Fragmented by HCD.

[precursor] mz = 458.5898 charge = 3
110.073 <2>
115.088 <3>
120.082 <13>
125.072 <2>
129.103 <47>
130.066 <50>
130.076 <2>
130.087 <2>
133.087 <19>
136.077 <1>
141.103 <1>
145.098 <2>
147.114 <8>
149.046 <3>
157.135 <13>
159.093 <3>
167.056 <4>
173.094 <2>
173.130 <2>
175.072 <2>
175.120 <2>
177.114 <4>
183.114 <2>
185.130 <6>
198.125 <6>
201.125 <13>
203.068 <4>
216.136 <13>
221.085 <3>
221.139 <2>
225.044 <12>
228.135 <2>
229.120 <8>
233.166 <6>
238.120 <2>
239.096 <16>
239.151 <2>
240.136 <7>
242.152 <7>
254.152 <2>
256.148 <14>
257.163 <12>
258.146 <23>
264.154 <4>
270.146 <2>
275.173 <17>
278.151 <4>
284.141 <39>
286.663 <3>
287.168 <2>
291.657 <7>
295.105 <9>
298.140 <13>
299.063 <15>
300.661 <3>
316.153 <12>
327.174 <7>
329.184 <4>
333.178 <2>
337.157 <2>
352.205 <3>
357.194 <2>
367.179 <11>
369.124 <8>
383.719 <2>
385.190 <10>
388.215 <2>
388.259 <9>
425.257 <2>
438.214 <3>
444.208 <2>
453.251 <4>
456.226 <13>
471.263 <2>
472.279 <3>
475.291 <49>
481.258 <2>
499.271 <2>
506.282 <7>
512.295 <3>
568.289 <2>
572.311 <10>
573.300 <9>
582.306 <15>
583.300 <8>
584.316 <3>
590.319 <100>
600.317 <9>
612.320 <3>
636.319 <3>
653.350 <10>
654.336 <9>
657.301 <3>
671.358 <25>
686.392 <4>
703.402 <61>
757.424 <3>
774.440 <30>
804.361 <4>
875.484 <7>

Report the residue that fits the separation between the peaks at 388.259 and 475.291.
Between the peaks lies a gap of 87.032, matching serine (S), for which the residue mass is 87.032.

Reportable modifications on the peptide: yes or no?
No, none to report.

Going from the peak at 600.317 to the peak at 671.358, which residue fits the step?
That is a gap of 71.041, so it matches alanine (A) (residue mass 71.037).

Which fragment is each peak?
y1: 147.11
y2: 275.17
y3: 388.26
y4: 475.29
y5: 590.32
y6: 703.40
y6++: 352.21
y7: 774.44
y8: 875.48
b2: 216.14
b4: 499.27
b5: 600.32
b5++: 300.66
b6: 671.36
y1-H2O: 129.10
y1-NH3: 130.09
y2-H2O: 257.16
y2-NH3: 258.15
y5-H2O: 572.31
b2-H2O: 198.13
b4-H2O: 481.26
b5-H2O: 582.31
b5-H2O++: 291.66
b6-H2O: 653.35
b6-H2O++: 327.17
b7-H2O++: 383.72
internal-TA-CO: 145.10
internal-AL-CO: 157.14
internal-TA: 173.09
internal-SL-CO: 173.13
internal-DS-CO: 175.07
internal-SL-H2O: 183.11
internal-AL: 185.13
internal-SL: 201.13
internal-DS: 203.07
internal-LD: 229.12
internal-LQ: 242.15
internal-PW-CO: 256.15
internal-PW: 284.14
internal-LDS-H2O: 298.14
internal-LDS: 316.15
internal-SLQ: 329.18
internal-PWT-H2O: 367.18
internal-PWT: 385.19
internal-PWTA: 456.23
imm(W): 159.09

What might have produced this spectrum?
SKPWTALDSLQK
Est. probability: 99%

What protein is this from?
Cytoplasmic dynein 1 light intermediate chain 1 (DYNC1LI1, Q9Y6G9), residues 153 to 164.

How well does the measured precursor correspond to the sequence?
Theory gives m/z 458.5856; the error is then +9.1 ppm.

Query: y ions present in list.
y1, y2, y3, y4, y5, y6, y7 and y8.

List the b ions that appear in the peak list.
b2, b4, b5 and b6.